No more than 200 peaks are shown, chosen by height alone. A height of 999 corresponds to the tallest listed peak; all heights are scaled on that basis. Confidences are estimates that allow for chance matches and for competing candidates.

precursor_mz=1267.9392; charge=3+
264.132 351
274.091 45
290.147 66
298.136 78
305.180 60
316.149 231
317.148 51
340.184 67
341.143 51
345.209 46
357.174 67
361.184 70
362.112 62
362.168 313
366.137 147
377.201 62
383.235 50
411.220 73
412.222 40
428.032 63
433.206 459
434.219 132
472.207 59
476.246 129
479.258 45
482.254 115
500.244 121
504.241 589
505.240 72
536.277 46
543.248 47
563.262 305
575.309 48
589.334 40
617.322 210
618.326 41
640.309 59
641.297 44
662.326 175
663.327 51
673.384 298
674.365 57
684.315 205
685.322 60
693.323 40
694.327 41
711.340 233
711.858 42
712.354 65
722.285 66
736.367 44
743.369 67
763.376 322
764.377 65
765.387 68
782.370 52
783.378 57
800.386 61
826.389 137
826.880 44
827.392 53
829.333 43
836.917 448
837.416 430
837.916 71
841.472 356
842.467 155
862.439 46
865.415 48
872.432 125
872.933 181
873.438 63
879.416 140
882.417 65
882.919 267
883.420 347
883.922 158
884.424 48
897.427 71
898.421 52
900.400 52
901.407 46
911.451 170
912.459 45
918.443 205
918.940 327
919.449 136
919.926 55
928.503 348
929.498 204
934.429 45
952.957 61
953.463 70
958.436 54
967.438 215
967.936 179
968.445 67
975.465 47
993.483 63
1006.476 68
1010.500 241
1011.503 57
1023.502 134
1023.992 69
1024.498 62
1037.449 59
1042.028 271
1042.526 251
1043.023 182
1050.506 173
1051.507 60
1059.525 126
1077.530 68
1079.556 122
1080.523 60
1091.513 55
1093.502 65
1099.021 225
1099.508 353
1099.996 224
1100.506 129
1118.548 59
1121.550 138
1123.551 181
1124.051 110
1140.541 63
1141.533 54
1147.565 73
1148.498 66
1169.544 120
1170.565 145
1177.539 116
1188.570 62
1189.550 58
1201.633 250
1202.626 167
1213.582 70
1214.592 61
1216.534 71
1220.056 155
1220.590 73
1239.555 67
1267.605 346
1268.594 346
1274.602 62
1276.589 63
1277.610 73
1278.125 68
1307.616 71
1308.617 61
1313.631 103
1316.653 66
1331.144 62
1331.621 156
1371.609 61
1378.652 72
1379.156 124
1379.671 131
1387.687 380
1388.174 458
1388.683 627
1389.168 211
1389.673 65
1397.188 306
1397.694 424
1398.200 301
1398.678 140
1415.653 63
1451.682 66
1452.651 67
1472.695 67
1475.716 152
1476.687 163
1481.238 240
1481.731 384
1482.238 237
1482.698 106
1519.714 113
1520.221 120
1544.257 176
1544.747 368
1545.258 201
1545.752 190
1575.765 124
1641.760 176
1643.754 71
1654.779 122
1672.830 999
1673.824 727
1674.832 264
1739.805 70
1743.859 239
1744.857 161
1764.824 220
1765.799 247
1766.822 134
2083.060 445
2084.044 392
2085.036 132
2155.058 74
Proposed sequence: DVFAALGS[+79.9663]PAPAAGASGQAPELAPSTADSSVSPAPAKTEK (90%)
Mods: phosphorylation on S8
Chemical formula: C161H258N43O61P
Monoisotopic mass: 3800.8146 Da
Share of listed intensity explained: 46%
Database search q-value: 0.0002
Measured neutral mass: 3800.796 Da
Stretches of unproven order: D1-F3, G7-S8, P9-A10, P11-A12, G14-A15, S16-Q18, E21-L22, S25-T26, S29-V31, P33-A34, P35-K37, T38-K40
Peak assignments:
* 290.147 = int. FAA
* 298.136 = int. APE
* 340.184 = int. PEL
* 357.174 = int. APST
* 362.168 = b3
* 377.201 = y3
* 411.220 = int. APEL
* 412.222 = int. APEL isotope
* 433.206 = b4
* 476.246 = a5
* 504.241 = b5
* 505.240 = b5 isotope
* 589.334 = a6
* 617.322 = b6
* 618.326 = b6 isotope
* 673.384 = y6
* 736.367 = y15-17^2
* 743.369 = b8-98
* 836.917 = y17^2
* 837.416 = y17^2 isotope
* 837.916 = y17^2 2nd isotope
* 841.472 = y8
* 872.432 = y18^2
* 872.933 = y18^2 isotope
* 873.438 = y18^2 2nd isotope
* 911.451 = b10-98
* 912.459 = b10-98 isotope
* 928.503 = y9
* 993.483 = y20^2
* 1042.028 = y21^2
* 1042.526 = y21^2 isotope
* 1043.023 = y21^2 2nd isotope
* 1077.530 = y22^2
* 1079.556 = b12-98
* 1177.539 = b12
* 1201.633 = y12
* 1202.626 = y12 isotope
* 1213.582 = y25^2
* 1277.610 = y27^2
* 1316.653 = y13
* 1387.687 = y14
* 1388.683 = y14 isotope
* 1397.188 = y30^2
* 1397.694 = y30^2 isotope
* 1398.200 = y30^2 2nd isotope
* 1472.695 = y32-17^2
* 1481.238 = y32^2
* 1481.731 = y32^2 isotope
* 1482.238 = y32^2 2nd isotope
* 1544.257 = y34-98^2
* 1544.747 = y34-98^2 isotope
* 1545.258 = y34-98^2 2nd isotope
* 1545.752 = y34-98^2 3rd isotope
* 1575.765 = y16
* 1672.830 = y17
* 1673.824 = y17 isotope
* 1674.832 = y17 2nd isotope
* 1743.859 = y18
* 1744.857 = y18 isotope
* 2083.060 = y21

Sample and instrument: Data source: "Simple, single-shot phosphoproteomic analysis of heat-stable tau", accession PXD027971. Species in the dataset: Macaca mulatta and Rattus norvegicus. Experimental condition: material: dorsolateral prefrontal cortex; time: 25.3 years of age; age group: aged; extract: heat-stable fraction, TiO2 phosphopeptide enrichment. The digestion used trypsin. Spectra from Q Exactive.